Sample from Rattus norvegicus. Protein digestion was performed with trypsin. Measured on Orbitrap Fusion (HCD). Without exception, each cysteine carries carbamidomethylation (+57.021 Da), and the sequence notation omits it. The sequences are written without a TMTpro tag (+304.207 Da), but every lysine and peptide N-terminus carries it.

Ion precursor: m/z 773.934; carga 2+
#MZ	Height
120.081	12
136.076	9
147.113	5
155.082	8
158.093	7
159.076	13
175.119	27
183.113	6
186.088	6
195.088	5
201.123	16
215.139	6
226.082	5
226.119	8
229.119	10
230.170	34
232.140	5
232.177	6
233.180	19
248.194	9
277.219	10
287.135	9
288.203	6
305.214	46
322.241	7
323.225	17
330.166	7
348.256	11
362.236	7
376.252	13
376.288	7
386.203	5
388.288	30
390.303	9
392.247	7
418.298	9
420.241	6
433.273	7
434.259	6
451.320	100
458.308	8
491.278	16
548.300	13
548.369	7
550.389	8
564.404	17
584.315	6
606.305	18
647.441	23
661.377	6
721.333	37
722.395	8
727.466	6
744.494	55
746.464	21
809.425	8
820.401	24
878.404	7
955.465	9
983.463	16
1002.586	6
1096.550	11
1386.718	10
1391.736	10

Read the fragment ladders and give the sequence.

The neutral mass of the precursor (m/z 773.934, 2+) is 1545.853 Da.

y ions: C-terminus first, starting mass water plus a proton (19.018):
y1 451.320: +432.302 = K(+304.21)
y2 564.404: +113.084 = L/I
y3 727.466: +163.062 = Y
From the final y ion to the full peptide (MH+): 819.39 = a gap of unknown composition

With a proton (1.007) as the starting point, the b ladder from the N-terminus reads:
b1 376.252: +375.245 = A with the terminal +304.21
b2 491.278: +115.026 = D
b3 606.305: +115.027 = D
b4 721.333: +115.028 = D
b5 820.401: +99.068 = V
b6 983.463: +163.062 = Y
b7 1096.550: +113.087 = L/I
Difference between MH+ less water and the last b ion: 432.30 = K(+304.21)

Calculated mass 1545.854 Da; matched peptide ADDDVYIK. The masses do not tell L from I, so that choice is not read from the ladders.

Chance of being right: 99%
Labelled peaks:
m/z 136.076: immonium Y
m/z 305.214: cleaved tag
m/z 348.256: a1
m/z 376.252: b1
m/z 451.320: y1
m/z 491.278: b2
m/z 564.404: y2
m/z 606.305: b3
m/z 721.333: b4
m/z 727.466: y3
m/z 820.401: b5
m/z 955.465: a6
m/z 983.463: b6
m/z 1096.550: b7